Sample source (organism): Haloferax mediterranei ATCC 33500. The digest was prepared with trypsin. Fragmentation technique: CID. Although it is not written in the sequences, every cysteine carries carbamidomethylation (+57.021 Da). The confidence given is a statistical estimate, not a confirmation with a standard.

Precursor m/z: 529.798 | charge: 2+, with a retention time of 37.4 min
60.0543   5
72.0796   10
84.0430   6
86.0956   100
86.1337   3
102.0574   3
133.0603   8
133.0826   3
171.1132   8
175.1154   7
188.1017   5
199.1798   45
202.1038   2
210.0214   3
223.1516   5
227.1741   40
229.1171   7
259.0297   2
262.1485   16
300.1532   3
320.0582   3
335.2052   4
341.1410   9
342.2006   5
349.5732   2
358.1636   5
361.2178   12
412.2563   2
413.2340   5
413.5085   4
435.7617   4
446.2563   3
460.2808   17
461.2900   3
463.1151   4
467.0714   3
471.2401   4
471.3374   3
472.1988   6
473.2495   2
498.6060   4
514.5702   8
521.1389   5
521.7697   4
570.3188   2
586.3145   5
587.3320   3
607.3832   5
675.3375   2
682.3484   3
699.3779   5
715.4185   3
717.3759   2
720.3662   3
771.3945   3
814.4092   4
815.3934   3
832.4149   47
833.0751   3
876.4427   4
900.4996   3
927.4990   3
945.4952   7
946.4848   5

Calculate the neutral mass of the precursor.
1057.581 Da. Working: subtract the proton mass 1.00728 from the m/z, then multiply by 2.

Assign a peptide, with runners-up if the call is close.
ILDEQVVSR
Est. probability: 99%

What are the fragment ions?
- 175.1154: y1 +R
- 262.1485: y2 +S
- 361.2178: y3 +V
- 460.2808: y4 +V
- 717.3759: y6 +EQ
- 832.4149: y7 +D
- 945.4952: y8 +L
- 473.2495: y8²⁺
- 227.1741: b2 +IL
- 342.2006: b3 +D
- 471.2401: b4 +E
- 699.3779: y6-H2O
- 814.4092: y7-H2O
- 815.3934: y7-NH3
- 199.1798: a2
- 229.1171: int(LD)
- 472.1988: int(DEQV)
- 72.0796: immonium V
- 84.0430: immonium E-H2O
- 86.0956: immonium L/I

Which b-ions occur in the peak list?
b2, b3 and b4.